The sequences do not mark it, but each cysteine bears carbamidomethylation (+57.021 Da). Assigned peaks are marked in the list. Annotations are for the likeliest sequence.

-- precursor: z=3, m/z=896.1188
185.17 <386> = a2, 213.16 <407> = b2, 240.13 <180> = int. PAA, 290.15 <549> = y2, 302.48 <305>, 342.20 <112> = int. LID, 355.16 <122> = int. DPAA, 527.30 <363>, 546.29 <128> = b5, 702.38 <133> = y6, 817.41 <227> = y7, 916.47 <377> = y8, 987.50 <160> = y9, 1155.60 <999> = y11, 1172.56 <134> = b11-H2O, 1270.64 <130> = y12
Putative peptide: IVFADVEEDTALIDPAAVDALIDDR, probability 90%
Modifications: none | Molecular formula: C118H188N28O43 | Matched intensity: 86% | Bond coverage: 9 of 24 | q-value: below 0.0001 | Precursor neutral mass: 2685.335 Da | Order not fixed by the main ion series: I1-V2, F3-D5, V6-I13, P15-A16, A20-D23, D24-R25

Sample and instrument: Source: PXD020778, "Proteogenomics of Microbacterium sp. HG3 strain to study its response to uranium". Sampled organism(s): Microbacterium sp. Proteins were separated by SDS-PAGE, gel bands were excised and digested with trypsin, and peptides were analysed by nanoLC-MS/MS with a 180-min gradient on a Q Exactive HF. Recorded for this sample: strain: HG3. The peptides result from digestion with trypsin. Data acquired on Q Exactive HF.